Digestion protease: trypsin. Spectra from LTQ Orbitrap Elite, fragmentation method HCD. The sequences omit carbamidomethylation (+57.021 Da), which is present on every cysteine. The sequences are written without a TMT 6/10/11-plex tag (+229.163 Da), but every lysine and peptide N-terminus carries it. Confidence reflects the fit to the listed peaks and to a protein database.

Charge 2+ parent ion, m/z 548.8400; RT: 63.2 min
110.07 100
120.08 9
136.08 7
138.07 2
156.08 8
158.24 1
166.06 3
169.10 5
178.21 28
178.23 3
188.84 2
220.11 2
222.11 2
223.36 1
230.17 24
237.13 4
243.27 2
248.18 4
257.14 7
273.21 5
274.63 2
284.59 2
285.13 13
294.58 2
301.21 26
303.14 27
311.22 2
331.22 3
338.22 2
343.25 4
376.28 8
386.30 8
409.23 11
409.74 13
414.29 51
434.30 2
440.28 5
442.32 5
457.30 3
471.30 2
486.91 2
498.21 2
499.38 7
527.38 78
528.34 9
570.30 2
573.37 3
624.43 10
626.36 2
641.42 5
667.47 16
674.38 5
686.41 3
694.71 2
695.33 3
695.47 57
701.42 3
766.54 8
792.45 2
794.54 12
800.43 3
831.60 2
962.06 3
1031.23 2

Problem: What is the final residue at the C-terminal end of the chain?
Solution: F, phenylalanine.

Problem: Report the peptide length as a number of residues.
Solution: Peptide length = 8 residues.

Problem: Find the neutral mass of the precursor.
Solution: 1095.665 Da = 2 × (m/z − 1.00728).

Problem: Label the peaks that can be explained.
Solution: 110.07 (imm(H)), 120.08 (imm(F)), 169.10 (PA internal), 230.17 (tag ion), 237.13 (y4 2+), 273.21 (a1), 285.13 (y2-H2O), 301.21 (b1), 303.14 (y2), 386.30 (a2), 414.29 (b2), 457.30 (b7-H2O 2+), 499.38 (a3), 527.38 (b3), 570.30 (y5), 624.43 (b4), 667.47 (a5), 695.47 (b5), 766.54 (a6), 794.54 (b6)

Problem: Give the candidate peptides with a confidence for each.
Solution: AILPAVHF
Certainty: very likely